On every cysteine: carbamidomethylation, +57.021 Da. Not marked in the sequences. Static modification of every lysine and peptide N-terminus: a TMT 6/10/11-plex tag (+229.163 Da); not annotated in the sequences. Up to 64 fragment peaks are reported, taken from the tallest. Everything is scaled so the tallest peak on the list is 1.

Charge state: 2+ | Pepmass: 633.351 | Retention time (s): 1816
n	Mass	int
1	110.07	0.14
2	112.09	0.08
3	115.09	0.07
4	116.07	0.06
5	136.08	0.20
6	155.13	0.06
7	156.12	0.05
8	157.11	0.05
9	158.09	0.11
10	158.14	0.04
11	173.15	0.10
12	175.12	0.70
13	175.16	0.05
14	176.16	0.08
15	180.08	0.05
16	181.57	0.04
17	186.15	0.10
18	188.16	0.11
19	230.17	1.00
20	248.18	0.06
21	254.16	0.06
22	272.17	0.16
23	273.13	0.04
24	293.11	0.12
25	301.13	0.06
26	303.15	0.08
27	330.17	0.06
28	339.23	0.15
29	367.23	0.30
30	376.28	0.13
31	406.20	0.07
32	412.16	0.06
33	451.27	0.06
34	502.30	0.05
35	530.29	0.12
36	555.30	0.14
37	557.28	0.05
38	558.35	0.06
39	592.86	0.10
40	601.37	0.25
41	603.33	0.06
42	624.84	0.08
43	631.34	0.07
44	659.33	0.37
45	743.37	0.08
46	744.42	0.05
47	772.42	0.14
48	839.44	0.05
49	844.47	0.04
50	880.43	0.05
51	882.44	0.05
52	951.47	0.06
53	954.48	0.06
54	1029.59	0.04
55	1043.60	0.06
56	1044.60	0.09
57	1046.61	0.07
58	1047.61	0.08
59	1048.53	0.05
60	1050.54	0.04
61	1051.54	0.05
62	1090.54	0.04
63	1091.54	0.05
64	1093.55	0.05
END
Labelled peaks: 175.12 -> y1 +R | 367.23 -> b1 +H | 530.29 -> b2 +Y | 659.33 -> b3 +E | 772.42 -> b4 +L | 157.11 -> y1-H2O | 158.09 -> y1-NH3 | 882.44 -> y6-NH3 | 339.23 -> a1 | 502.30 -> a2 | 631.34 -> a3 | 744.42 -> a4 | 624.84 -> precursor-NH3²⁺ | 406.20 -> internal YEL | 110.07 -> immonium H | 112.09 -> immonium R-NH3 | 136.08 -> immonium Y | 230.17 -> intact tag
Assignment: HYELYRR
Assignment confidence: 0.90
Modifications: only the fixed ones; Elemental formula: C55[13C]4H89N16[15N]O14; Bonds covered: 5 of 6; Precursor neutral mass: 1264.687 Da

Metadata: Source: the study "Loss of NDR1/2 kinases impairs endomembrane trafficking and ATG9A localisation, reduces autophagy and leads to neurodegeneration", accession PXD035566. Derived from Mus musculus. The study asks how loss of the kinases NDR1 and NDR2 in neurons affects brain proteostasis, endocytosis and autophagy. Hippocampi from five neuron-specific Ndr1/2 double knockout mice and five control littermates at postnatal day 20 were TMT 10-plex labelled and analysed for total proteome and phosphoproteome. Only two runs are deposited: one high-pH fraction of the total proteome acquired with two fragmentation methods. Recorded for this sample: strain: C57BL/6J background; material: hippocampus; time: postnatal day 20; extract: total proteome (phospho-enrichment flow-through), high-pH reversed-phase fraction; tmt mix: 5 control and 5 Ndr1/2 double knockout hippocampi; fraction: high-pH fraction 4. For digestion, trypsin was used. Instrument: Orbitrap Eclipse; fragmentation: HCD.